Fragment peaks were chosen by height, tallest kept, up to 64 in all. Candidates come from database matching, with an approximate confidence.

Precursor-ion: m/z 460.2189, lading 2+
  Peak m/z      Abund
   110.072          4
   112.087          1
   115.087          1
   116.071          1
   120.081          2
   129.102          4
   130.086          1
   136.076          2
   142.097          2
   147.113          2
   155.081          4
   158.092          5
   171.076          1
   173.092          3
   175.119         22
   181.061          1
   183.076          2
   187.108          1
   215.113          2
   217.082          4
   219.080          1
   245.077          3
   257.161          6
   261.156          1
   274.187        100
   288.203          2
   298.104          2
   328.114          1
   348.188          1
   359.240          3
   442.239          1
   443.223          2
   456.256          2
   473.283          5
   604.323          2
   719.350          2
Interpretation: EADMNALR
Probability: 0.99
Formula: C36H62N12O14S
Monoisotopic mass: 918.4229 Da
Error: +0.4 ppm
Matched intensity: 25%
Bond coverage: 6 of 7
Protein's organism: Spodoptera frugiperda
Residues the ladder does not order: E1-A2
Peak annotations:
| m/z | ion |
|---|---|
| 112.087 | imm R-NH3 |
| 158.092 | y1-NH3 |
| 173.092 | a2 |
| 175.119 | y1 |
| 183.076 | b2-H2O |
| 288.203 | y2 |
| 298.104 | b3-H2O |
| 359.240 | y3 |
| 456.256 | y4-NH3 |
| 473.283 | y4 |
| 604.323 | y5 |
| 719.350 | y6 |

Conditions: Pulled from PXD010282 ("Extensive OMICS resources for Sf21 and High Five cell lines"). The study covers Spodoptera frugiperda and Trichoplusia ni. Sample details: strain: Sf21; material: cells; extract: tryptic peptides, high pH reversed-phase prefractionated; method: MaxQuant Andromeda peak list, HCD FTMS. The proteins were cleaved with trypsin. Fragments with a clear isotope pattern were recalculated as singly charged ions.